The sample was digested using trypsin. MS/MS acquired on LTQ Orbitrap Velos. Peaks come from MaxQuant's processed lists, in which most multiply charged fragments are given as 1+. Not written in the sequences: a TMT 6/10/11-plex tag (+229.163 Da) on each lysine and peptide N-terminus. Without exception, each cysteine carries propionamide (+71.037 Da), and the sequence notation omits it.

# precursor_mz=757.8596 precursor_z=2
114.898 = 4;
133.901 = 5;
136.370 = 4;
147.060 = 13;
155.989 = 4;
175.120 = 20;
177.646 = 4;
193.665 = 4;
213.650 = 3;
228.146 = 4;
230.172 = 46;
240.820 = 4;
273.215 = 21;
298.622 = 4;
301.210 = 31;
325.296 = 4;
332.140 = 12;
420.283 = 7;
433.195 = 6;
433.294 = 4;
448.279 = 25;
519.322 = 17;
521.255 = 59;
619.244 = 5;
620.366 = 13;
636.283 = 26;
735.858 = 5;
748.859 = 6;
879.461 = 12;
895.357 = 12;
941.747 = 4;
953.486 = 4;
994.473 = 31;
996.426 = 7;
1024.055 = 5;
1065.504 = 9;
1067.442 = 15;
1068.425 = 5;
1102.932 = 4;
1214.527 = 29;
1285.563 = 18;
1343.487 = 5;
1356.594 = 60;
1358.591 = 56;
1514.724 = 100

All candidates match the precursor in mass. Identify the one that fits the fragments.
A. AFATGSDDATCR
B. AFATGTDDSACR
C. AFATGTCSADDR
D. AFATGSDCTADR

Selected: A, AFATGSDDATCR. b and y ions matched in the spectrum: 12 for A, 8 for B, 8 for C and 9 for D.

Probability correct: 99%
Labelled peaks: y1 = 175.12, intact tag = 230.17, a1 = 273.22, b1 = 301.21, y2-NH3 = 332.14, a2 = 420.28, y3-NH3 = 433.20, b2 = 448.28, b3 = 519.32, y4 = 521.26, b4 = 620.37, y5 = 636.28, precursor-H2O++ = 748.86, b7 = 879.46, y8 = 895.36, b8 = 994.47, y9 = 996.43, b9 = 1065.50, y10 = 1067.44, y11 = 1214.53, precursor = 1514.72